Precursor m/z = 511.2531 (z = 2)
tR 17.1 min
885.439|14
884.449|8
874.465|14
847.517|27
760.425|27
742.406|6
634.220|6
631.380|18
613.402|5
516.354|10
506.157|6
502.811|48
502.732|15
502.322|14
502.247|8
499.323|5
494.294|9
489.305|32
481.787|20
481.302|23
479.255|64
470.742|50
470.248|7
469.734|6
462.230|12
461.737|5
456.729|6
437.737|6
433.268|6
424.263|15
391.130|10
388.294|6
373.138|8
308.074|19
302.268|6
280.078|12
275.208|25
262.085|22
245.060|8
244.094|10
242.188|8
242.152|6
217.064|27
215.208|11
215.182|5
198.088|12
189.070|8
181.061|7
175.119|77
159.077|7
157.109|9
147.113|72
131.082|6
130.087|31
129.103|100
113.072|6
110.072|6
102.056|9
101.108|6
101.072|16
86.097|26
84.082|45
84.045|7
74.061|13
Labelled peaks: 84.045 (immonium E-H2O), 84.082 (immonium K-NH3), 86.097 (immonium L/I), 101.072 (immonium Q), 101.108 (immonium K), 102.056 (immonium E), 129.103 (y1-H2O), 130.087 (y1-NH3), 147.113 (y1), 198.088 (b2-CH4SO), 245.060 (b2-NH3), 262.085 (b2), 275.208 (y2), 373.138 (int EDQ), 388.294 (y3), 391.130 (b3), 437.737 (y7++), 479.255 (p-CH4SO++), 499.323 (y4-NH3), 502.247 (p-H2O++), 506.157 (b4), 516.354 (y4), 631.380 (y5), 634.220 (b5), 742.406 (y6-H2O), 760.425 (y6), 874.465 (y7)
Best match: M(ox)NEDQLKK - high, 99%
Theoretical neutral mass: 1020.4910 Da
Error: +0.6 ppm
Explained intensity: 51%
Backbone bonds with an ion: 7 of 7
Organism: Ectocarpus siliculosus
Neutral mass: 1020.492 Da

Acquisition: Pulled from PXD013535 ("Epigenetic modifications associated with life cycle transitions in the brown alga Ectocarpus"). The biological material was derived from Ectocarpus siliculosus. The study surveys histone post-translational modifications in the brown alga Ectocarpus by mass spectrometry of gel-purified histones. It combines this census with ChIP-seq and RNA-seq of sporophyte and gametophyte generations to relate histone marks to generation-biased gene expression. The deposited runs are identification runs. Proteins were digested with trypsin. Instrument: Q Exactive HF-X (fragmentation by HCD).